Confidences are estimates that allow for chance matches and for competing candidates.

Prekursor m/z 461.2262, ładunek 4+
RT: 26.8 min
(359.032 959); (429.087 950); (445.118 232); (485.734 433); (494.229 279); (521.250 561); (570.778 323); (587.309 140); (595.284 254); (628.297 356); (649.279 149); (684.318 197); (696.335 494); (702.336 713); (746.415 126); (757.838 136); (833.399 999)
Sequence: KSLEEDVAHHTTGDFR
Probability: 99%
Other contenders: none close
Elemental formula: C78H120N24O28
Bond coverage: 8 of 15
Taxon: Arabidopsis thaliana
Precursor neutral mass: 1840.876 Da
Peak labels: y8²⁺ (485.734); y4 (494.229); y9²⁺ (521.250); y10²⁺ (570.778); b5 (587.309); y5 (595.284); y11²⁺ (628.297); b6-H2O (684.318); y6 (696.335); b6 (702.336); y7 (833.399)

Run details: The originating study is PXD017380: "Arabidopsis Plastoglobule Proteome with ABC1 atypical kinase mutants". The sample was sourced from Arabidopsis thaliana. Sample conditions: strain: Col-0; time: 2.5 weeks growth; medium: soil, 16 hour photoperiod. The digesting enzyme was trypsin. Instrument used: Q Exactive.